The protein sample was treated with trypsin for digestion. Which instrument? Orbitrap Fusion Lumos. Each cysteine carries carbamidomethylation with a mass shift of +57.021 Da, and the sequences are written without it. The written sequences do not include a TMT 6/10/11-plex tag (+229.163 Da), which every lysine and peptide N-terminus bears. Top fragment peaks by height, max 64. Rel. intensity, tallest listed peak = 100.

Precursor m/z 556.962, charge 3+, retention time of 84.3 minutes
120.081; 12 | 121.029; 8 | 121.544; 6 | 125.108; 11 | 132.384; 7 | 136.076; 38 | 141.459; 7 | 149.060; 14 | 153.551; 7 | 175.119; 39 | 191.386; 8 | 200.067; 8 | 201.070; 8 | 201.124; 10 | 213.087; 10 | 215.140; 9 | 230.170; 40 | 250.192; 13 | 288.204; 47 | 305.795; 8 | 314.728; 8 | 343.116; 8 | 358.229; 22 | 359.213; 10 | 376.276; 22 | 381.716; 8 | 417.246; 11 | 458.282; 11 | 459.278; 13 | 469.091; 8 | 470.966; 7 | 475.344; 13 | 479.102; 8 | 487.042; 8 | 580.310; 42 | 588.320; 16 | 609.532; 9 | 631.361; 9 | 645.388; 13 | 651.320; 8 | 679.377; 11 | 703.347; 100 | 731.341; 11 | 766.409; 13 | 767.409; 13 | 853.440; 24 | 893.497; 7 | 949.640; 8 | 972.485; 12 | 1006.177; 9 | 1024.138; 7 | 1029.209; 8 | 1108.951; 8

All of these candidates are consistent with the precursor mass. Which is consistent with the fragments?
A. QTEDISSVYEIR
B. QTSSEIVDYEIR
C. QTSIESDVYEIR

Answer: A
b and y ions matched in the spectrum: 11 for A, 6 for B and 7 for C.

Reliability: high, 99%
Ions assigned:
m/z 703.347: b4
m/z 288.204: y2
m/z 580.310: y4
m/z 230.170: tag ion
m/z 175.119: y1
m/z 136.076: imm(Y)
m/z 853.440: y7
m/z 358.229: b1
m/z 588.320: b3
m/z 459.278: b2
m/z 766.409: y6
m/z 972.485: b7-H2O
m/z 417.246: y3
m/z 679.377: y5
m/z 201.124: int IS